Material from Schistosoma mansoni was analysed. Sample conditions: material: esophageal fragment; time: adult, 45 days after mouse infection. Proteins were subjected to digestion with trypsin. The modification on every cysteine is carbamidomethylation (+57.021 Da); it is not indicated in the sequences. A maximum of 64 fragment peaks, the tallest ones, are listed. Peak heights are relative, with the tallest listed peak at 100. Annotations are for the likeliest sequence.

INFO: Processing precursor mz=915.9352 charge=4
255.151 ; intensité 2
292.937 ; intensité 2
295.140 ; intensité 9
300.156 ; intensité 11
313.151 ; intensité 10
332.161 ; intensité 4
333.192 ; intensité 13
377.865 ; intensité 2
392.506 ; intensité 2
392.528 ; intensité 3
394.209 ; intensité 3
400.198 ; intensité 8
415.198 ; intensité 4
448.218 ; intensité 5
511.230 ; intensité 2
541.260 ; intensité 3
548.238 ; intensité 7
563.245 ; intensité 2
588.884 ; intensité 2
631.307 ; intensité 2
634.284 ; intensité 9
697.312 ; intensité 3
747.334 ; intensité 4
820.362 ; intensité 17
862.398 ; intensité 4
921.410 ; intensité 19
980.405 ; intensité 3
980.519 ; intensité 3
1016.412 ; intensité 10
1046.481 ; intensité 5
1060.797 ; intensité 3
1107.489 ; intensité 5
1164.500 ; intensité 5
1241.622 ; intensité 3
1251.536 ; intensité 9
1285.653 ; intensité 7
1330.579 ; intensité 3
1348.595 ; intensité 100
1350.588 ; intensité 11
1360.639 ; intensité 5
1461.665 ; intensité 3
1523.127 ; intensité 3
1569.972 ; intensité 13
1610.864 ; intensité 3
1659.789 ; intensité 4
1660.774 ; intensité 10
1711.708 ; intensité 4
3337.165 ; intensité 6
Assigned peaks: 1348.60 -> y11+, 921.41 -> y7+, 820.36 -> y6+, 333.19 -> y2+, 300.16 -> b3+, 313.15 -> internal PNT, 295.14 -> internal PNT-H2O, 634.28 -> y5+, 1251.54 -> y10+, 548.24 -> internal PAYTD, 448.22 -> y3+, 1107.49 -> y8+, 1046.48 -> b10+, 1164.50 -> y9+, 332.16 -> internal PAY, 1659.79 -> b16+, 541.26 -> internal PNTVE, 1330.58 -> y11-H2O+, 1461.67 -> y12+, 563.25 -> y4+, 631.31 -> b6+
Suggested sequence: VAEPAYTDAQGELKGEPNTVELPSGWTWADDWK, probability 0.90
Chemical formula: C165H238N40O55 | Theoretical neutral mass: 3659.7056 Da | Cleavages seen: 15 of 32 | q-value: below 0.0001 | Observed mass: 3659.712 Da